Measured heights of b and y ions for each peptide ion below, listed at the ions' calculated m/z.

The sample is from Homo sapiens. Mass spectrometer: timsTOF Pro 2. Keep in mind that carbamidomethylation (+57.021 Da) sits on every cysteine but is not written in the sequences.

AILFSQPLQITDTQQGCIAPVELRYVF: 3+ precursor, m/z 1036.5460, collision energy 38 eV
BEGIN PEAKS
298.2125, 67 b3
445.2809, 30 b4
511.7871, 86 y8++
532.3130, 45 b5
547.3057, 82 y9++
584.3191, 66 y4
603.8477, 77 y10++
660.3715, 100 b6
697.4032, 71 y5
712.3738, 87 y12++
757.4243, 32 b7
776.4030, 66 y13++
826.4457, 39 y6
870.5084, 63 b8
925.5142, 48 y7
948.4697, 15 y16++
998.5670, 38 b9
998.9935, 59 y17++
1022.5670, 59 y8
1055.5355, 34 y18++
1093.6040, 50 y9
1111.6510, 6 b10
1119.5648, 53 y19++
1206.6881, 16 y10
1212.6987, 39 b11
1224.6332, 48 y21++
1332.1785, 40 y23++
1340.7100, 47 b24++
1366.7188, 21 y11
1405.7128, 20 y24++
1422.2417, 41 b25++
1423.7402, 55 y12
1428.7733, 45 b13
1551.7988, 29 y13
END PEAKS

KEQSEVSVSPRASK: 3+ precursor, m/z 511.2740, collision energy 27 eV
BEGIN PEAKS
323.1876, 84 y6++
394.6929, 51 b7++
465.7720, 72 y9++
473.2354, 36 b4
487.7431, 59 b9++
558.3358, 62 y5
573.8093, 99 y11++
602.2780, 70 b5
645.3679, 100 y6
693.3546, 52 b13++
701.3464, 48 b6
702.3599, 67 y13++
744.4363, 72 y7
788.3785, 32 b7
831.4683, 59 y8
887.4469, 48 b8
1146.6113, 36 y11
END PEAKS

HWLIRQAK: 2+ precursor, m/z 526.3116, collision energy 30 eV
BEGIN PEAKS
324.1455, 100 b2
437.2296, 73 b3
615.3937, 52 y5
706.4147, 81 b5
728.4777, 46 y6
834.4733, 58 b6
914.5571, 98 y7
END PEAKS

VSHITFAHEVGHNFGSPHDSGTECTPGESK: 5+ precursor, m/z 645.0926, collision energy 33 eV
BEGIN PEAKS
234.1448, 20 y2
259.1345, 28 y5++
324.1666, 21 b3
420.2089, 21 y4
437.2507, 14 b4
447.2350, 31 b8++
504.7188, 18 y9++
511.7563, 38 b9++
517.2617, 100 y5
538.2984, 20 b5
561.2905, 14 b10++
589.8013, 24 b11++
618.3093, 26 y6
658.3307, 54 b12++
685.3668, 10 b6
702.7885, 24 y13++
751.3148, 32 y14++
756.4039, 4 b7
778.3400, 26 y7
817.3972, 23 b15++
823.3416, 29 y16++
860.9131, 25 b16++
893.4628, 24 b8
896.8758, 12 y17++
907.3826, 17 y8
909.4395, 16 b17++
953.8972, 46 y18++
977.9690, 21 b18++
1008.4302, 21 y9
1022.5054, 25 b9
1035.4824, 19 b19++
1050.9374, 20 y20++
1065.4517, 17 y10
1152.4838, 7 y11
1178.5953, 2 b11
1267.5107, 21 y12
1501.6223, 2 y14
END PEAKS

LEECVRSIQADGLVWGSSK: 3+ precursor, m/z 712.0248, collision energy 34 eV
BEGIN PEAKS
234.1448, 19 y2
243.1339, 16 b2
321.1768, 19 y3
332.1767, 4 y6++
372.1765, 31 b3
378.1983, 37 y4
388.7187, 19 y7++
394.1920, 26 b6++
437.7080, 20 b7++
494.2500, 17 b8++
510.2614, 22 y10++
532.2072, 20 b4
558.2793, 25 b9++
564.2776, 100 y5
574.2908, 16 y11++
593.7979, 18 b10++
631.2756, 25 b5
651.3113, 5 b11++
663.3461, 35 y6
674.3488, 3 y13++
679.8221, 34 b12++
736.3641, 21 b13++
752.3994, 31 y14++
776.4301, 45 y7
785.8983, 20 b14++
787.3767, 11 b6
801.9335, 17 y15++
833.4516, 51 y8
874.4088, 37 b7
878.9380, 17 b15++
881.9489, 17 y16++
907.4487, 16 b16++
946.4702, 80 y17++
948.4785, 52 y9
987.4928, 35 b8
1010.9915, 45 y18++
1019.5156, 27 y10
1115.5514, 13 b9
1147.5742, 35 y11
1186.5885, 19 b10
1301.6155, 2 b11
1347.6903, 5 y13
1358.6368, 12 b12
1471.7209, 11 b13
END PEAKS

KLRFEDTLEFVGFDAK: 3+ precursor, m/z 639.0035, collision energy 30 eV
BEGIN PEAKS
218.1499, 41 y2
333.1768, 7 y3
392.2054, 40 y7++
395.2163, 35 b6++
398.2874, 35 b3
445.7402, 31 b7++
456.7267, 25 y8++
480.2453, 27 y4
502.2822, 49 b8++
537.2667, 48 y5
545.3558, 29 b4
566.8035, 70 b9++
636.3351, 27 y6
640.3377, 63 b10++
674.3984, 23 b5
689.8719, 35 b11++
783.4036, 100 y7
789.4254, 29 b6
791.9169, 24 b13++
849.4303, 23 b14++
890.4730, 13 b7
893.9542, 24 y15++
912.4462, 30 y8
1003.5571, 23 b8
1025.5303, 21 y9
1132.5997, 17 b9
END PEAKS

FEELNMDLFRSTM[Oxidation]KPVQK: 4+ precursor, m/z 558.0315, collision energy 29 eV
BEGIN PEAKS
277.1183, 63 b2
406.1609, 31 b3
471.2926, 51 y4
545.8055, 100 y9++
599.3875, 61 y5
619.3397, 76 y10++
633.2878, 48 b5
675.8818, 85 y11++
733.3952, 61 y12++
746.4229, 98 y6
798.9155, 51 y13++
847.4706, 39 y7
855.9370, 59 y14++
912.4789, 28 y15++
END PEAKS

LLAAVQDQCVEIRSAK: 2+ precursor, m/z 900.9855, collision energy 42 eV
BEGIN PEAKS
461.2831, 52 y4
468.3181, 64 b5
574.3671, 85 y5
711.4036, 54 b7
802.4781, 33 y7
1432.7213, 35 y12
1574.7955, 100 y14
END PEAKS

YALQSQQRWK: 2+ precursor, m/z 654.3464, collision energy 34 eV
BEGIN PEAKS
235.1077, 90 b2
476.2504, 100 b4
489.2932, 40 y3
617.3518, 95 y4
691.3409, 60 b6
745.4104, 44 y5
819.3995, 74 b7
832.4424, 71 y6
960.5010, 69 y7
1073.5851, 26 y8
1144.6222, 76 y9
1161.5800, 53 b9
END PEAKS

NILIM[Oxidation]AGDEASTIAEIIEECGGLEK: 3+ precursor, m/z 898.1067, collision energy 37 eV
BEGIN PEAKS
228.1343, 65 b2
276.1554, 65 y2
341.2183, 78 b3
389.2395, 54 y3
446.2609, 55 y4
503.2824, 49 y5
601.3378, 29 b5
638.8081, 52 y11++
663.3130, 64 y6
672.3749, 100 b6
781.3925, 70 y14++
792.3557, 70 y7
844.4233, 37 b8
921.3983, 97 y8
973.4659, 45 b9
1010.9726, 65 y19++
1034.4823, 45 y9
1044.5031, 12 b10
1046.4912, 49 y20++
1120.0089, 32 y21++
1131.5350, 49 b11
1147.5664, 66 y10
1276.6089, 17 y11
1345.6667, 26 b13
1347.6461, 43 y12
1416.7039, 39 b14
1460.7301, 30 y13
1545.7465, 25 b15
1658.8306, 27 b16
END PEAKS

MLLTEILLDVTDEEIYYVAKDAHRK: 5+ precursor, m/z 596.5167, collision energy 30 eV
BEGIN PEAKS
544.3040, 55 y9++
588.3062, 18 b5
625.8356, 74 y10++
626.3369, 6 y5
682.3777, 74 y11++
701.3902, 100 b6
746.8990, 65 y12++
754.4318, 44 y6
811.4203, 34 y13++
814.4743, 19 b7
825.4689, 57 y7
868.9338, 49 y14++
1042.5853, 17 b9
END PEAKS

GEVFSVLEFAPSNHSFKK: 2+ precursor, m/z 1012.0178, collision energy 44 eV
BEGIN PEAKS
509.3082, 45 y4
520.2402, 99 b5
847.4421, 71 y7
944.4948, 67 y8
1162.6003, 46 y10
1291.6429, 69 y11
1404.7271, 100 y12
1590.8275, 59 y14
END PEAKS